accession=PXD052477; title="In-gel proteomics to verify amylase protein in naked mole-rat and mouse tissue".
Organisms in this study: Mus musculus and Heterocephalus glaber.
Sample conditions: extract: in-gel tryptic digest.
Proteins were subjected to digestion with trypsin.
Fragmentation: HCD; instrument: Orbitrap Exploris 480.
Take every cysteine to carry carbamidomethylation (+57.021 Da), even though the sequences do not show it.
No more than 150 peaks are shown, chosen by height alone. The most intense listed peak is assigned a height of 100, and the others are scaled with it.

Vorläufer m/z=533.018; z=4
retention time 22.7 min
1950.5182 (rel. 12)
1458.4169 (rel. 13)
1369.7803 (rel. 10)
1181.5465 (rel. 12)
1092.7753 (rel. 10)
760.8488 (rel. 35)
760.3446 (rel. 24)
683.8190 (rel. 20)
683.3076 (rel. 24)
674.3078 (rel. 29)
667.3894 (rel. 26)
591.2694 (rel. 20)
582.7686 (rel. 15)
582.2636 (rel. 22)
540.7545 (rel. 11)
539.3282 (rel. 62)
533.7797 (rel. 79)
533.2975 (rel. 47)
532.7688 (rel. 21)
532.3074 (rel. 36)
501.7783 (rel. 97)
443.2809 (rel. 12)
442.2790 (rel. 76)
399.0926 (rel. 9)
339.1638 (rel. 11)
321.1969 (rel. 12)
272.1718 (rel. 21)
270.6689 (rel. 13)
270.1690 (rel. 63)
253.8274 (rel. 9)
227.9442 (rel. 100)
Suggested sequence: DASPGRGSHSQTPSPGAPPLGR
P(correct): 90%
Modified residues: none
Formula: C88H141N31O31
Calculated mass: 2128.0410 Da
Explained intensity: 48%
Backbone bonds with an ion: 7 of 21
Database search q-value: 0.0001
Stretches of unproven order: D1-Q11, P13-S14, P19-R22
Fragment matches: 442.2790: y(4), 270.1690: y(5)++, 539.3282: y(5), 760.8488: b(16)++ iso1, 674.3078: b(14)-H2O++, 667.3894: y(7), 760.3446: b(16)++, 683.3076: b(14)++, 582.2636: b(12)-H2O++, 591.2694: b(12)++, 582.7686: b(12)-H2O++ iso1, 270.6689: y(5)++ iso1, 443.2809: y(4) iso1, 1181.5465: b(12), 540.7545: b(11)++, 339.1638: internal-PSPG